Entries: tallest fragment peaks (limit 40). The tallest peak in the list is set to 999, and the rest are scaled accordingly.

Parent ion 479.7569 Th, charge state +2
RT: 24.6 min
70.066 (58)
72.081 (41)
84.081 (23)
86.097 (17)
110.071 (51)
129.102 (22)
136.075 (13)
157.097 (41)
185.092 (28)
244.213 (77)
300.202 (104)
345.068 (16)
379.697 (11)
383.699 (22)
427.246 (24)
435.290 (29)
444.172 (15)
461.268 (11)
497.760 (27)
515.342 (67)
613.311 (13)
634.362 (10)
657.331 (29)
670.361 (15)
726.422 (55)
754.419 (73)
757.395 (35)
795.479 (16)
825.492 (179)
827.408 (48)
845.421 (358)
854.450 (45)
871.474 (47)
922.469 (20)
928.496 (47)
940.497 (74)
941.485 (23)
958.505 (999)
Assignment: SPSGDARRL (90%)
Formula: C38H67N15O14 | Calculated monoisotopic mass: 957.4992 Da | Precursor mass error: +0.1 ppm | Cleavages seen: 4 of 8 | Protein match: Filamin-A (FLNA, P21333) | Species: Homo sapiens | Measured neutral mass: 957.499 Da | Residues the ladder does not order: S3-D5, A6-R8
Assigned peaks:
  70.066 immonium P
  86.097 immonium L/I
  157.097 a2
  185.092 b2
  444.172 b5
  515.342 y4
  670.361 y6-NH3
  757.395 y7-NH3
  827.408 b8
  854.450 y8-NH3
  871.474 y8
  958.505 prec

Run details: The sample under study is from Homo sapiens. Recorded for this sample: extract: MHC class I immunoprecipitated peptides. Protease treatment was omitted before the peptides were measured. The spectra were recorded on orbitrap.